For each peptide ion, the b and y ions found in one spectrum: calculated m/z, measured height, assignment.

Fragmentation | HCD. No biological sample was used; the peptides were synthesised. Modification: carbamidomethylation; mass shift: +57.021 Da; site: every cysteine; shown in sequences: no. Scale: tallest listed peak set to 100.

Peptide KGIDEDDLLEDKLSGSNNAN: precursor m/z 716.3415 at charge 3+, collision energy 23
-----
- 133.061 100 <y1>
- 204.098 23 <y2>
- 299.208 4 <b3>
- 318.141 9 <y3>
- 500.253 9 <b9++>
- 519.216 5 <y5>
- 564.775 5 <b10++>
- 576.237 8 <y6>
- 631.305 4 <y12++>
- 686.336 12 <b12++>
- 742.878 12 <b13++>
- 773.331 14 <b7>
- 786.394 25 <b14++>
- 858.420 14 <b16++>
- 886.415 43 <b8>
- 904.448 8 <y9>
- 915.442 22 <b17++>
- 972.463 29 <b18++>
- 999.499 38 <b9>
- 1007.982 32 <b19++>
- 1009.961 9 <y19++>
- 1128.542 5 <b10>
- 1148.518 22 <y11>
- 1243.569 5 <b11>
-----

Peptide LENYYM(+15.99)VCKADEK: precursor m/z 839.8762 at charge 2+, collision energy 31
-----
- 147.113 30 <y1>
- 243.134 77 <b2>
- 276.155 71 <y2>
- 357.177 100 <b3>
- 391.182 27 <y3>
- 462.219 40 <y4>
- 520.240 26 <b4>
- 580.260 16 <y9++>
- 590.314 39 <y5>
- 661.791 23 <y10++>
- 683.304 8 <b5>
- 718.813 64 <y11++>
- 750.345 65 <y6>
- 783.334 21 <y12++>
- 849.413 64 <y7>
- 996.449 51 <y8>
- 1159.512 66 <y9>
- 1322.576 11 <y10>
- 1403.597 7 <b11>
- 1436.618 10 <y11>
-----

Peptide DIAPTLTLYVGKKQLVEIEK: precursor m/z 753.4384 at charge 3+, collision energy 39
-----
- 147.113 75 <y1>
- 229.118 100 <b2>
- 276.155 29 <y2>
- 300.155 29 <b3>
- 389.239 19 <y3>
- 518.282 18 <y4>
- 586.356 6 <y10++>
- 617.350 9 <y5>
- 717.422 10 <y12++>
- 730.435 9 <y6>
- 773.964 6 <y13++>
- 824.488 9 <y14++>
- 858.493 10 <y7>
- 931.554 10 <y16++>
- 986.588 12 <y8>
- 1171.704 25 <y10>
- 1270.773 10 <y11>
- 1433.836 11 <y12>
-----

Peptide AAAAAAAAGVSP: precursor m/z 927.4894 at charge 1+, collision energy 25
-----
- 203.103 2 <y2>
- 214.119 2 <b3>
- 285.156 10 <b4>
- 356.193 28 <b5>
- 427.230 63 <b6>
- 430.230 3 <y5>
- 498.267 95 <b7>
- 501.267 5 <y6>
- 569.304 65 <b8>
- 572.304 2 <y7>
- 626.326 100 <b9>
- 725.394 81 <b10>
- 812.426 43 <b11>
-----

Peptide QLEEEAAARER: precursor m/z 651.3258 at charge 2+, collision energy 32
-----
- 175.119 100 <y1>
- 242.150 33 <b2>
- 304.162 18 <y2>
- 337.191 25 <y6++>
- 401.712 43 <y7++>
- 466.233 53 <y8++>
- 530.755 17 <y9++>
- 587.297 49 <y10++>
- 602.337 13 <y5>
- 673.374 45 <y6>
- 931.459 25 <y8>
- 1060.502 36 <y9>
- 1127.533 38 <b10>
-----

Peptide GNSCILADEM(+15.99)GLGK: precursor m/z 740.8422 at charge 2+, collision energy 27
-----
- 147.113 3 <y1>
- 172.072 11 <b2>
- 204.134 26 <y2>
- 259.104 16 <b3>
- 317.218 4 <y3>
- 374.240 12 <y4>
- 419.134 13 <b4>
- 521.275 9 <y5>
- 531.779 1 <y10++>
- 532.218 20 <b5>
- 611.794 8 <y11++>
- 645.302 9 <b6>
- 650.318 16 <y6>
- 655.310 6 <y12++>
- 716.340 4 <b7>
- 765.345 42 <y7>
- 831.367 1 <b8>
- 836.382 91 <y8>
- 949.466 100 <y9>
- 1062.550 27 <y10>
- 1222.581 7 <y11>
- 1277.550 2 <b12>
- 1309.613 4 <y12>
-----

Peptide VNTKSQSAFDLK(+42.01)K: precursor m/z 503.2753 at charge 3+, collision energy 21
-----
- 147.113 3 <y1>
- 214.119 18 <b2>
- 315.166 1 <b3>
- 317.218 3 <y2>
- 329.680 4 <b6++>
- 346.703 18 <y5++>
- 373.196 8 <b7++>
- 382.221 3 <y6++>
- 408.714 12 <b8++>
- 425.737 2 <y7++>
- 430.302 10 <y3>
- 482.248 1 <b9++>
- 539.762 3 <b10++>
- 545.329 27 <y4>
- 597.330 7 <y10++>
- 647.854 92 <y11++>
- 658.352 2 <b6>
- 681.357 1 <b12++>
- 692.398 59 <y5>
- 704.875 100 <y12++>
- 745.384 5 <b7>
- 763.435 10 <y6>
- 816.421 12 <b8>
- 850.467 7 <y7>
- 1065.557 3 <y9>
-----

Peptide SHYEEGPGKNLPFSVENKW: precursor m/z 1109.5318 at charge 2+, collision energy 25
-----
- 225.098 25 <b2>
- 333.192 13 <y2>
- 388.162 14 <b3>
- 447.235 21 <y3>
- 517.204 14 <b4>
- 576.278 18 <y4>
- 646.247 27 <b5>
- 703.268 22 <b6>
- 762.378 7 <y6>
- 886.418 8 <b16++>
- 915.955 7 <y16++>
- 943.439 15 <b17++>
- 985.437 14 <b9>
- 997.486 52 <y17++>
- 1006.499 40 <y8>
- 1007.487 100 <b18++>
- 1066.016 7 <y18++>
- 1099.480 9 <b10>
- 1212.564 37 <b11>
- 1456.686 7 <b13>
- 1572.817 9 <y14>
- 1642.786 13 <b15>
-----

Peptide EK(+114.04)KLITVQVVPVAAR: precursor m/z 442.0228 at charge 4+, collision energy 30
-----
- 175.119 5 <y1>
- 246.156 1 <y2>
- 257.161 15 <y5++>
- 317.193 11 <y3>
- 414.253 2 <b6++>
- 416.262 8 <y4>
- 463.787 5 <b7++>
- 513.314 100 <y5>
- 527.816 11 <b8++>
- 577.351 4 <b9++>
- 612.383 2 <y6>
- 613.367 2 <b4>
- 726.451 4 <b5>
- 827.499 3 <b6>
- 926.567 4 <b7>
- 1054.625 3 <b8>
-----

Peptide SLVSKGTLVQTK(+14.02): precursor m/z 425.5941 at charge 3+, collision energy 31
-----
- 161.128 6 <y1>
- 201.123 27 <b2>
- 245.155 1 <y4++>
- 262.176 11 <y2>
- 300.192 1 <b3>
- 390.235 19 <y3>
- 444.779 39 <y8++>
- 488.295 40 <y9++>
- 489.303 26 <y4>
- 537.830 32 <y10++>
- 594.372 3 <y11++>
- 602.387 14 <y5>
- 673.388 1 <b7>
- 703.435 17 <y6>
- 760.456 100 <y7>
- 888.551 14 <y8>
- 975.583 10 <y9>
-----

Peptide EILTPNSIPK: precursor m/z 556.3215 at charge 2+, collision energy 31
-----
- 147.113 16 <y1>
- 243.134 33 <b2>
- 244.166 37 <y2>
- 328.192 20 <y6++>
- 356.218 7 <b3>
- 357.250 2 <y3>
- 378.716 11 <y7++>
- 444.282 3 <y4>
- 457.266 4 <b4>
- 558.325 3 <y5>
- 655.377 100 <y6>
- 756.425 38 <y7>
- 869.509 43 <y8>
-----

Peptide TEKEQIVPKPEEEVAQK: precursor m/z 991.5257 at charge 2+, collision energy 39
-----
- 147.113 28 <y1>
- 231.098 29 <b2>
- 275.171 31 <y2>
- 346.208 51 <y3>
- 359.193 23 <b3>
- 445.277 24 <y4>
- 488.235 83 <b4>
- 574.320 15 <y5>
- 616.294 49 <b5>
- 703.362 15 <y6>
- 729.378 28 <b6>
- 828.446 20 <b7>
- 832.405 5 <y7>
- 925.499 4 <b8>
- 929.457 100 <y8>
- 1057.552 11 <y9>
- 1154.605 69 <y10>
- 1253.674 23 <y11>
- 1366.758 8 <y12>
-----